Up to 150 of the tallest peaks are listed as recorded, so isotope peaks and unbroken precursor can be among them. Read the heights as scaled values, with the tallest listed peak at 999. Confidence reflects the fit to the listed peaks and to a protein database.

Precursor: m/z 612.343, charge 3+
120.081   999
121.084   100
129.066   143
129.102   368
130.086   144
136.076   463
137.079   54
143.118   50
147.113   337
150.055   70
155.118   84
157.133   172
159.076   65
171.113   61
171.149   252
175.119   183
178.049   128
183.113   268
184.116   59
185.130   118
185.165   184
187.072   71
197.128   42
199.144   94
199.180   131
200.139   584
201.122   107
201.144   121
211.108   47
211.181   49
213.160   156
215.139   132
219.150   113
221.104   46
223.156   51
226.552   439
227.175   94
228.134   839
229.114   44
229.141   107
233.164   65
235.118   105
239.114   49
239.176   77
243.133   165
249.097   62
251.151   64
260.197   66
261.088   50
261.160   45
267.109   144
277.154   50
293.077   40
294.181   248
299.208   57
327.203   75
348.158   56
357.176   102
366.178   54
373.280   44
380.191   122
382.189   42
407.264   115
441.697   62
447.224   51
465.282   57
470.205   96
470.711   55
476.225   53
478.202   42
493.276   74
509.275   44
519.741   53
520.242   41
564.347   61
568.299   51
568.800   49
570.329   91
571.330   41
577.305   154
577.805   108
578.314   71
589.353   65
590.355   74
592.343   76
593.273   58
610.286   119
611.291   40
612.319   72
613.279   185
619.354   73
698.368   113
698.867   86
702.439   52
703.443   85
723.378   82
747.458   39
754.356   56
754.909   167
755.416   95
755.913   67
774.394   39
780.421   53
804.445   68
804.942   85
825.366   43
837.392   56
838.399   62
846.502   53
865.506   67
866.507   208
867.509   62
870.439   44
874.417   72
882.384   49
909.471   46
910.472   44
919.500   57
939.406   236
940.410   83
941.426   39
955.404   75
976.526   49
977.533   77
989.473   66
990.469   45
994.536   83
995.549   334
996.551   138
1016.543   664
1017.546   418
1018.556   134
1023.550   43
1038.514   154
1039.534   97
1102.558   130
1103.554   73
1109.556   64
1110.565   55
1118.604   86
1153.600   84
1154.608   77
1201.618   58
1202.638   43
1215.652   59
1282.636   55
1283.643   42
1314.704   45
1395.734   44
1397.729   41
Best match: GAVVILEHPSYVYLFK
Conf.: very strong, 99%
Modified residues: none; Monoisotopic mass: 1834.0029 Da; Backbone bonds with an ion: 12 of 15; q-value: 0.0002; Protein match: ABC-type metal ion transport system, periplasmic component/surface adhesin (Ferpe_1190, H9UCP0); Residues: 177-192; Order taken from the database: G1-A2, S10-V12
Peak annotations:
ion	m/z
imm. F	120.081
b3	228.134
y8	1016.543
a3	200.139
imm. Y	136.076
y8 iso1	1017.546
y1-H2O	129.102
y1	147.113
int(VV-CO)	171.149
y2	294.181
int(VI-CO)	185.165
y12(2+)	754.909
int(LE)	243.133
int(VI)	213.160
y9(2+)	577.305
int(EH)	267.109
y1-NH3	130.086
b2	129.066
y8 iso2	1018.556
int(LE-CO)	215.139
int(IL-CO)	199.180
int(LEH)	380.191
a3 iso1	201.144
int(PSYVY)	610.286
y3	407.264
y11(2+)	698.368
y9(2+) iso1	577.805
int(HP)	235.118
imm. F iso1	121.084
y12(2+) iso1	755.416
int(VV)	199.144
int(IL)	227.175
y4	570.329
y11(2+) iso1	698.867
y13(2+) iso1	804.942
y9	1153.600
y9 iso1	1154.608
b4	327.203
b10-H2O(2+)	493.276
y13(2+)	804.445
y12(2+) iso2	755.913
int(LF-CO)	233.164
int(EH-H2O)	249.097
int(AV)	171.113
a4	299.208
y7	919.500
y10	1282.636
imm. Y iso1	137.079
int(PSYV)	447.224
y9-H2O(2+)	568.299
int(AV-CO)	143.118
y2-NH3	277.154
int(EH-CO)	239.114
y9-H2O(2+) iso1	568.800
int(LF)	261.160
y11	1395.734
y10 iso1	1283.643
y4 iso1	571.330
int(PSYVY) iso1	611.291

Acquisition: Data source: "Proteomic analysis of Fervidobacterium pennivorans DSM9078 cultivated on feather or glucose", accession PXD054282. Organism: Fervidobacterium pennivorans DSM 9078. Experimental condition: strain: DSM 9078; genome: CP003260. For digestion, trypsin was used. Note that the instrument was Orbitrap Exploris 480.